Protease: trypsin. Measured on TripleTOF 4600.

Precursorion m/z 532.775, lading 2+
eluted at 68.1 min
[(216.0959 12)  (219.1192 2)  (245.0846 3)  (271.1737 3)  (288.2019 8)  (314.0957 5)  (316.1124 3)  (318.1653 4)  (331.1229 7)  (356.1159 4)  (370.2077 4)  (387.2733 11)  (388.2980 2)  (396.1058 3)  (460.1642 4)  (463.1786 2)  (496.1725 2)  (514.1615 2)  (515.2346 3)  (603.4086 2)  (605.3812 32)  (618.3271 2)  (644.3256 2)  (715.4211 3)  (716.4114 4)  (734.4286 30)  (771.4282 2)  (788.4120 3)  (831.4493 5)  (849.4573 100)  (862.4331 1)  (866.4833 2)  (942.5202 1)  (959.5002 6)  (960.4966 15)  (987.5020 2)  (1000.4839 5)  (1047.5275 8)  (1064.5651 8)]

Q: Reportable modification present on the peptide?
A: No, none to report.

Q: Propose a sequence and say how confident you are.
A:
#1 SQDEAFVIR, probability 0.99

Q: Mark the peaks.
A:
- 216.0959: b2
- 271.1737: y2-NH3
- 288.2019: y2
- 314.0957: b3-NH3
- 316.1124: internal DEA
- 331.1229: b3
- 387.2733: y3
- 460.1642: b4
- 605.3812: y5
- 716.4114: y6-H2O
- 734.4286: y6
- 831.4493: y7-H2O
- 849.4573: y7
- 959.5002: y8-H2O
- 960.4966: y8-NH3

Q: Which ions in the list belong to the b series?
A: b2, b3 and b4.

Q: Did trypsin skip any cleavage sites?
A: Zero.